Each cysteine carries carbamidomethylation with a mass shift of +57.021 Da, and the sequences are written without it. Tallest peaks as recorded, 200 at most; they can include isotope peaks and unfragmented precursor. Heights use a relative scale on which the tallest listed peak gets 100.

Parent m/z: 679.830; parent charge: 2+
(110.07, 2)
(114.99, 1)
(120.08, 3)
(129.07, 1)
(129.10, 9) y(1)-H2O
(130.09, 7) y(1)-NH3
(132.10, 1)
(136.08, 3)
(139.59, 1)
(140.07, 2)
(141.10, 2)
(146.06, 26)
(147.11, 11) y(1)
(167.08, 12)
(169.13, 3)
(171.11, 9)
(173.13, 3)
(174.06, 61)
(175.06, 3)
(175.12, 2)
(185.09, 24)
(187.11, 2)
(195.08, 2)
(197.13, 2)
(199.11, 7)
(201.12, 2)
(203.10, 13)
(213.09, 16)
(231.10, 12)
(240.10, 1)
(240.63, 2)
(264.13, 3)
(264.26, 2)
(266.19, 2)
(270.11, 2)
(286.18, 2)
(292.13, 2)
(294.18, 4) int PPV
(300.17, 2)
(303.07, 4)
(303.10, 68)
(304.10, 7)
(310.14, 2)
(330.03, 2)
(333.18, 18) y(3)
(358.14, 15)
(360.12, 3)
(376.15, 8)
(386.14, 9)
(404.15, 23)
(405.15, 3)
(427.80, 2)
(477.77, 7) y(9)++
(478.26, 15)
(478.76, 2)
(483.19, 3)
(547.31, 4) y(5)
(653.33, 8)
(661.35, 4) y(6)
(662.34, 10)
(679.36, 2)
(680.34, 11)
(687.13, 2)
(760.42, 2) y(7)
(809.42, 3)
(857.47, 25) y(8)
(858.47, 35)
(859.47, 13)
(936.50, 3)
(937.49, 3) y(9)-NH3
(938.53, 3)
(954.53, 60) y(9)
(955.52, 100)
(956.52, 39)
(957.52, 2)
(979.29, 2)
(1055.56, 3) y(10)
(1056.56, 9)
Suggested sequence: [Carbamyl]-METPPVNTIGEK
Conf.: 0.90
Mods: carbamylation on the N-terminus
Elemental formula: C57H95N15O21S
Taxon: Homo sapiens
Neutral mass: 1357.645 Da
Order not fixed by the main ion series: M1-E2, T8-I9, G10-E11

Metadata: The analysed material came from Homo sapiens. Proteolytic enzyme: trypsin. Fragment ions were generated by HCD.